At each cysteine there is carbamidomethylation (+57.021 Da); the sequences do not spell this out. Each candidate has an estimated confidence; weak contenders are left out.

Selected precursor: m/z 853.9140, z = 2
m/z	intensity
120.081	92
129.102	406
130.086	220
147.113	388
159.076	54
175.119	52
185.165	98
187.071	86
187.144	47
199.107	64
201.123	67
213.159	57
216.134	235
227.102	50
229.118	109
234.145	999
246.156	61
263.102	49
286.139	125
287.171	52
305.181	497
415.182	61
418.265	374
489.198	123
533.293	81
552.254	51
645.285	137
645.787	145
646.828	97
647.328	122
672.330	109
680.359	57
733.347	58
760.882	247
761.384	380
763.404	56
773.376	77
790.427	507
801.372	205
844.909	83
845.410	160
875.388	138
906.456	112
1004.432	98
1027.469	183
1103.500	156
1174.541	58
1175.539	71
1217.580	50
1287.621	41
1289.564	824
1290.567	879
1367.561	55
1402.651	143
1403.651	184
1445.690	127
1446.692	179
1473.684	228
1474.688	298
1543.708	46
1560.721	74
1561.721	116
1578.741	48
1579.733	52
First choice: ADVETREPEFDLASK
Probability correct: 0.99
Mods: none
Molecular formula: C73H115N19O28
Calculated mass: 1705.8159 Da
Precursor mass error: -1.4 ppm
Explained intensity: 85%
Taxon: Acetivibrio thermocellus
Observed mass: 1705.813 Da
Order taken from the database: A1-D2, T5-R6, P8-E9
Fragment assignments: {"234.15": "y2", "1290.57": "b11 13C", "1289.56": "b11", "305.18": "y3", "129.10": "y1-H2O", "147.11": "y1", "761.38": "y13 2+ 13C", "418.27": "y4", "1474.69": "b13 13C", "760.88": "y13 2+", "216.13": "y2-H2O", "1473.68": "b13", "130.09": "y1-NH3", "801.37": "b7", "1403.65": "b12 13C", "1027.47": "b9", "1446.69": "a13 13C", "845.41": "parent-H2O 2+ 13C", "645.79": "b11 2+ 13C", "1402.65": "b12", "645.29": "b11 2+", "1445.69": "a13", "286.14": "b3", "489.20": "int PEFD", "647.33": "y11 2+ 13C", "1561.72": "b14 13C", "906.46": "y8", "672.33": "b6", "229.12": "int VE", "646.83": "y11 2+", "120.08": "F immonium", "187.07": "b2", "844.91": "parent-H2O 2+", "533.29": "y5", "773.38": "a7", "1560.72": "b14", "1175.54": "b10 13C", "201.12": "int VE-CO", "199.11": "int EP-CO", "415.18": "b4", "1174.54": "b10", "680.36": "y6", "159.08": "a2", "287.17": "y3-H2O", "227.10": "int EP", "263.10": "int FD"}

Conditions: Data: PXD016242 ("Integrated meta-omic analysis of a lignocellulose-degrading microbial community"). Sample conditions: organism: SEM1b microbial consortium (Ruminiclostridium thermocellum, Coprothermobacter proteolyticus, Methanothermobacter thermautotrophicus and others); material: cells from culture; medium: spruce cellulose medium; time: 13 h. The protein sample was treated with trypsin for digestion. Instrument: Q Exactive, HCD.